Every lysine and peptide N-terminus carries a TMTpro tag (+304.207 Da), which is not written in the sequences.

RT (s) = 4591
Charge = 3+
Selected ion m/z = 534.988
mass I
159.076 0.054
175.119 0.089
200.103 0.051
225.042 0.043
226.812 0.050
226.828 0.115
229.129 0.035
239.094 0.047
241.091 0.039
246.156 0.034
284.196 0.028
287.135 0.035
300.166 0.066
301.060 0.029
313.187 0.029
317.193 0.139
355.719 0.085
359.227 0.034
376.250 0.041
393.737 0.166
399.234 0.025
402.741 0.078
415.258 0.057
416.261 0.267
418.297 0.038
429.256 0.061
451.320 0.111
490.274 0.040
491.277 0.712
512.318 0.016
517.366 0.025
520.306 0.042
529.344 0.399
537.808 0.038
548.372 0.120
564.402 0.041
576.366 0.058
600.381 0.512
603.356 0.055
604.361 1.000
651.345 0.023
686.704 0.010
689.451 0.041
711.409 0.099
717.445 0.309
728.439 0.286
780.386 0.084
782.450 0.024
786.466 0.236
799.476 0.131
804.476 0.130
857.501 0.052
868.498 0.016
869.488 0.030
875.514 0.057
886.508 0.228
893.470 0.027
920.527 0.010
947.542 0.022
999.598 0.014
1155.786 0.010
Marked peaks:
175.119: y1
246.156: y2
317.193: y3
416.261: y4
529.344: y5
600.381: y6
728.439: y7
799.476: y8
886.508: y9
999.598: y10
376.250: b1
491.277: b2
604.361: b3
717.445: b4
804.476: b5
875.514: b6
229.129: y2-17
300.166: y3-17
399.234: y4-17
512.318: y5-17
711.409: y7-17
782.450: y8-17
868.498: y9-18
869.488: y9-17
786.466: b5-18
857.501: b6-18
576.366: a3
689.451: a4
159.076: int. SA
200.103: int. AQ
284.196: int. ALV
287.135: int. SAQ
313.187: int. QAL
Peptide matches: {"ADLLSAQALVAAR": "99%"}
Elemental formula: C64[13C]7H124N18[15N]2O21
Theoretical neutral mass: 1601.9425 Da
Share of listed intensity explained: 78%
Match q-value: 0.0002
Taxon: Bdellovibrio bacteriovorus
Order not fixed by the main ion series: none

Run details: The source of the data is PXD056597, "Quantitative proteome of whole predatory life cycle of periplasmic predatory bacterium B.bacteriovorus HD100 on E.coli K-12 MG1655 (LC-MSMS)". Derived from Bdellovibrio bacteriovorus HD100. Recorded for this sample: strain: HD100 and K-12 MG1655; material: cell pellet; genotype: wild type; medium: Ca/HEPES buffer. Protease for the digest: trypsin. What were the spectra measured on? Orbitrap Fusion Lumos.